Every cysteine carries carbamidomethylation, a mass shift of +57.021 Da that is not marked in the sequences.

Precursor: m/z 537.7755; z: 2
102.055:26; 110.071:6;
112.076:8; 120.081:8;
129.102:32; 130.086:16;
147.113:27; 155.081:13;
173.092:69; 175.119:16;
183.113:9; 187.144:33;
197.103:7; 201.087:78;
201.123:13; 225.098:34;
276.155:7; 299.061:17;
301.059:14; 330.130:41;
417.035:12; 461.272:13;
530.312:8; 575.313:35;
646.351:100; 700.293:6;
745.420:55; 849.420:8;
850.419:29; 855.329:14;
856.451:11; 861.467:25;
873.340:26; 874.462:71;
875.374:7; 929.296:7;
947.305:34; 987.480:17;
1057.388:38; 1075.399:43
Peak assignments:
  147.113 y1 +K
  461.272 y5
  575.313 y6 +N
  646.351 y7 +A
  745.420 y8 +V
  874.462 y9 +E
  201.087 b2 +AE
  330.130 b3 +E
  129.102 y1-H2O
  130.086 y1-NH3
  856.451 y9-H2O
  173.092 a2
  102.055 E immonium
Candidates, best first:
1. AEEVANSGGLK (confidence 99%)
PTMs: none | Matched intensity: 55% | Bond coverage: 6 of 10 | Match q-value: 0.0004 | Observed mass: 1073.536 Da

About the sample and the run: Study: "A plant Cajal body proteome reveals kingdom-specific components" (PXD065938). The sample was taken from Nicotiana benthamiana. Protein cleavage by trypsin. Fragments with a clear isotope pattern were recalculated as singly charged ions.